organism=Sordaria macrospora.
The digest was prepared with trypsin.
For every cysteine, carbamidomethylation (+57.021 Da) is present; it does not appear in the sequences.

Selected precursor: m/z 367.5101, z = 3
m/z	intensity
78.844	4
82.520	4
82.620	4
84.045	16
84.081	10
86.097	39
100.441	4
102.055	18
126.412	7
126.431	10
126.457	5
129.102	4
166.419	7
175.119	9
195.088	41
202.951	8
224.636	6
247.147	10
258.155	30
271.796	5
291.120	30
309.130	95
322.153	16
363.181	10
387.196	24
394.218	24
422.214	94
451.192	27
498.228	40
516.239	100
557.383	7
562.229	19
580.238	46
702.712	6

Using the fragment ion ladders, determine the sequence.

The neutral mass of the precursor (m/z 367.5101, 3+) is 1099.508 Da.

y fragments, read from the C-terminus, starting with one water and one proton (19.018):
y1 175.119: +156.101 = R
y2 322.153: +147.034 = M(+15.99)
y3 451.192: +129.039 = E
y4 580.238: +129.046 = E
Final y -> MH+: 520.28 = a stretch of undetermined residues

b-ion ladder, read starting at the N-terminus, from a single proton (1.007):
b2 195.088: +194.081 = a gap that could be G + H
b3 309.130: +114.042 = N
b4 422.214: +113.084 = L/I

Between the cleavages of b 422.214 and y 580.238, by the precursor mass: 99.07 = V

The steps fix [194.081 Da]NLVEEM[Oxidation]R, where a mass stands for residues that they leave open. Each L may be isoleucine.

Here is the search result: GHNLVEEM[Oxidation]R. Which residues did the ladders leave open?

GH weighs 194.080, for the gap of 194.081.
Its calculated mass is 1099.508 Da, and the precursor gives 1099.508.

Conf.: high, 99%
Matched peaks: [(516.239, "y4-CH4SO"), (309.130, "b3"), (422.214, "b4"), (580.238, "y4"), (195.088, "b2"), (86.097, "imm. L/I"), (291.120, "b3-H2O"), (258.155, "y2-CH4SO"), (451.192, "y3"), (387.196, "y3-CH4SO"), (394.218, "a4"), (562.229, "y4-H2O"), (102.055, "imm. E"), (84.045, "imm. E-H2O"), (322.153, "y2"), (175.119, "y1")]